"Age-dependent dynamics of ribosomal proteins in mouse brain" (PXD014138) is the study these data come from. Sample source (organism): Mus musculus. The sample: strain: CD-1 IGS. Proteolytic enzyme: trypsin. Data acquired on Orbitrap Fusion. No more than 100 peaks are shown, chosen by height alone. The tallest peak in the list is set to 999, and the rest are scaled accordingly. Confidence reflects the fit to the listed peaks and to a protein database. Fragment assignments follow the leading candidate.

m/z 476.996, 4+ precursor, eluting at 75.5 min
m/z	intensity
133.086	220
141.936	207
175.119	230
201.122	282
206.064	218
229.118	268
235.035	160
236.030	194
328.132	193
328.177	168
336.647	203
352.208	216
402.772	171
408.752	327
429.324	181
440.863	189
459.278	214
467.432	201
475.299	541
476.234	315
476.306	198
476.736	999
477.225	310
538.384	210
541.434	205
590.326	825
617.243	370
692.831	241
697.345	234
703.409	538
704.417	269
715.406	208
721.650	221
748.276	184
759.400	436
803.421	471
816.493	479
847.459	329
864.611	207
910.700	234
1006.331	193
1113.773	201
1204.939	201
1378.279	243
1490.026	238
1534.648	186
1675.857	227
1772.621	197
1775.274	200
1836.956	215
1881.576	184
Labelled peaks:
y5: 590.326
y4: 475.299
y6: 703.409
y7: 816.493
b5: 617.243
y7^2+: 408.752
y6 isotope: 704.417
y1: 175.119
y6^2+: 352.208
y4 isotope: 476.306
b6: 748.276
Leading candidate: DKEEDMLEVLLDATKR
How sure: fairly confident
Formula: C80H137N21O30S | Calculated monoisotopic mass: 1903.9561 Da | Explained intensity: 30% | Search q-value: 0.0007 | Protein match: Tenascin-R (Tnr, Q8BYI9) | Position in protein: 812-827 | Protein's organism: Mus musculus | Observed mass: 1903.955 Da | Order taken from the database: D1-D5, L7-V9, A13-K15